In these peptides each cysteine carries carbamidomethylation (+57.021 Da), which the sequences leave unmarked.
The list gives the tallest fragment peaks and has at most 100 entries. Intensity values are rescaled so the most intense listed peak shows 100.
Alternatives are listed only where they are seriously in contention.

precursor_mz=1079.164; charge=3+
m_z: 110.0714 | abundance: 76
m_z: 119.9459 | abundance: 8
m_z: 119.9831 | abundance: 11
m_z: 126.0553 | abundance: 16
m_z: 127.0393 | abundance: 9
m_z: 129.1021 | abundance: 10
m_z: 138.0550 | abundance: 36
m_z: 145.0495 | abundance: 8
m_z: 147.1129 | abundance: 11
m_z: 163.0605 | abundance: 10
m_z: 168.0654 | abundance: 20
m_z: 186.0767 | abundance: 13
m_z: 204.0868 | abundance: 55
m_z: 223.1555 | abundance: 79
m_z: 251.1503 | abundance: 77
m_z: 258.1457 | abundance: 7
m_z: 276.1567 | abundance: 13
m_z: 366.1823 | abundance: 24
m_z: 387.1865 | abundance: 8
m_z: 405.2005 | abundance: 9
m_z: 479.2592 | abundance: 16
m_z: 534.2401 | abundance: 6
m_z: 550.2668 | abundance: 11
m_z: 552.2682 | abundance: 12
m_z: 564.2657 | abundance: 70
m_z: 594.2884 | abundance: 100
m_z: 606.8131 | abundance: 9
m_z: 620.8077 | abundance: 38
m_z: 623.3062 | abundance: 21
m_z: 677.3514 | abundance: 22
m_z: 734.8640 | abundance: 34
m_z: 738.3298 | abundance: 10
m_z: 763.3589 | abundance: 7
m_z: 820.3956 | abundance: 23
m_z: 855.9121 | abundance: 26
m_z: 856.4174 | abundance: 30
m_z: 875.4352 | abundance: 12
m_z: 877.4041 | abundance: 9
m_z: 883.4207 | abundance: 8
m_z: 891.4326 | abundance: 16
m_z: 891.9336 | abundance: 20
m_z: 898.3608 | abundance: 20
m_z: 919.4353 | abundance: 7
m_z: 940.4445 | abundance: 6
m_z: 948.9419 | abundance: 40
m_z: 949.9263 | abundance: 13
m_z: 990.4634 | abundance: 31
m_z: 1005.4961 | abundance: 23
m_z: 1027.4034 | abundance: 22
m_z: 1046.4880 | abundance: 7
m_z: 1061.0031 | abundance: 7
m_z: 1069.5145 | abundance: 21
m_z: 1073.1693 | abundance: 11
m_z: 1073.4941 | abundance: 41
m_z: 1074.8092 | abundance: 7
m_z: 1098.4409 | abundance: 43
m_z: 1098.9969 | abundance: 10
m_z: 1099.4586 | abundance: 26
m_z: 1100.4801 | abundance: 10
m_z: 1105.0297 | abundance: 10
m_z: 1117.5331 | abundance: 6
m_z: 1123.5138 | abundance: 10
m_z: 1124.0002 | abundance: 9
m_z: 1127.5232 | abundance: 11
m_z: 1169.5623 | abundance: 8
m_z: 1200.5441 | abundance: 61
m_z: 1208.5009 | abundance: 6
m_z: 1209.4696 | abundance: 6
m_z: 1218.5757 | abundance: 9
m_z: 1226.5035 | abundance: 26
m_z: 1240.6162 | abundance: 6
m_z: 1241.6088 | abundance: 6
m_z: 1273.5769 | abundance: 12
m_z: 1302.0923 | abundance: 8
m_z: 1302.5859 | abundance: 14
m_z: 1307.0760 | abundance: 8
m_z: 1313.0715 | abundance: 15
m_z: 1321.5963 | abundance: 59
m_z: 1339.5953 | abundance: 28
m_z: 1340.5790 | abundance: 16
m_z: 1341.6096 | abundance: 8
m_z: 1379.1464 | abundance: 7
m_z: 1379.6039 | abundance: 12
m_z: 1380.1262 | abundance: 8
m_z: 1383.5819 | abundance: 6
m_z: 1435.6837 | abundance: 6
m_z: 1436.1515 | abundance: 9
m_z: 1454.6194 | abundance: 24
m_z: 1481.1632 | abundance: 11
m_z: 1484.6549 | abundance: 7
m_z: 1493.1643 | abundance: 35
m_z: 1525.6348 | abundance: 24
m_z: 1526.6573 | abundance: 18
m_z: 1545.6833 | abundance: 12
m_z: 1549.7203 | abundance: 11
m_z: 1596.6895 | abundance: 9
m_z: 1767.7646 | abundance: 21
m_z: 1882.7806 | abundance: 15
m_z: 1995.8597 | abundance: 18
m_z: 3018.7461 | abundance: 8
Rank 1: HIDIDPNNAHILDGNAADLQAECDAFEEK
Probability correct: 0.99
Formula: C136H207N39O51S | Calculated monoisotopic mass: 3234.4524 Da | Observed mass: 3234.470 Da
Annotation: 110.0714: imm. H, 129.1021: y1-H2O, 147.1129: y1, 223.1555: a2, 251.1503: b2, 258.1457: y2-H2O, 276.1567: y2, 366.1823: b3, 387.1865: y3-H2O, 405.2005: y3, 479.2592: b4, 534.2401: internal PNNAH, 552.2682: y4, 564.2657: b10(2+), 594.2884: b5, 620.8077: b11(2+), 623.3062: y5, 677.3514: b12(2+), 734.8640: b13(2+), 738.3298: y6, 820.3956: b15(2+), 855.9121: b16(2+), 856.4174: b16(2+) 13C, 891.4326: b17(2+), 891.9336: b17(2+) 13C, 898.3608: y7, 919.4353: b8, 940.4445: b18-NH3(2+), 948.9419: b18(2+), 990.4634: b9, 1005.4961: b19(2+), 1027.4034: y8, 1061.0031: b20-NH3(2+), 1069.5145: b20(2+), 1073.1693: precursor-H2O(3+), 1073.4941: precursor-NH3(3+), 1098.4409: y9, 1105.0297: b21(2+), 1123.5138: y20(2+), 1127.5232: b10, 1169.5623: b22(2+), 1208.5009: y10-H2O, 1209.4696: y10-NH3, 1226.5035: y10, 1240.6162: b11, 1241.6088: b11 13C, 1307.0760: b24(2+), 1313.0715: y24-NH3(2+), 1321.5963: y24(2+), 1339.5953: y11, 1454.6194: y12, 1484.6549: y27-NH3(2+), 1493.1643: y27(2+), 1525.6348: y13, 1549.7203: y28(2+), 1596.6895: y14, 1767.7646: y16, 1882.7806: y17, 1995.8597: y18

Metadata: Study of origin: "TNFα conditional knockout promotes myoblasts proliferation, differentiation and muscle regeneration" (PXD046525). The sample comes from Mus musculus. Experimental condition: material: primary myoblasts; genotype: floxed control (Tnf flox); time: 2 days differentiation; extract: cytoplasmic protein fraction. Proteins were digested with trypsin. Fragmentation by HCD; spectra measured on Orbitrap Exploris 480.